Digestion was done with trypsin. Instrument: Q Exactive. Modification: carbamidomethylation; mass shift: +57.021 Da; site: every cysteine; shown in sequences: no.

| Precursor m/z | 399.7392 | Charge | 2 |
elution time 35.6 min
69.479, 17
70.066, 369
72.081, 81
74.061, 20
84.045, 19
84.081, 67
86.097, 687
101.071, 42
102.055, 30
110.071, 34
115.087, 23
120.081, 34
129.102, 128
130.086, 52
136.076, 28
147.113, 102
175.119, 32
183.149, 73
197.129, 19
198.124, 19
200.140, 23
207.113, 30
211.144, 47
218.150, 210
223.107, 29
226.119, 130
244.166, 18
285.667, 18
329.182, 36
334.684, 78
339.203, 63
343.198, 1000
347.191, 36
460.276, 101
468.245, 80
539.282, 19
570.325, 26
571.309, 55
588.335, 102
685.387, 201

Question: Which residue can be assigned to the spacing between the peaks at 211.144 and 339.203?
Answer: Delta = 128.059; match: glutamine (Q) (residue mass 128.059).

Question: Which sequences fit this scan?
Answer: LPQIEAK (high, 99%)

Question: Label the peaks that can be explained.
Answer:
147.113 y1
218.150 y2
347.191 y3
460.276 y4
588.335 y5
685.387 y6
343.198 y6^2
211.144 b2
339.203 b3
129.102 y1-18
130.086 y1-17
200.140 y2-18
329.182 y3-18
570.325 y5-18
571.309 y5-17
285.667 y5-18^2
334.684 y6-17^2
183.149 a2
198.124 internal PQ-28
226.119 internal PQ
468.245 internal PQIE
539.282 internal PQIEA
70.066 imm P
84.045 imm E-18
84.081 imm K-17
86.097 imm L/I
101.071 imm Q
102.055 imm E

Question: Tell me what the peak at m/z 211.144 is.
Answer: m/z 211.144 is assigned as b2, that is, the first 2 residues (LP), charge 1+.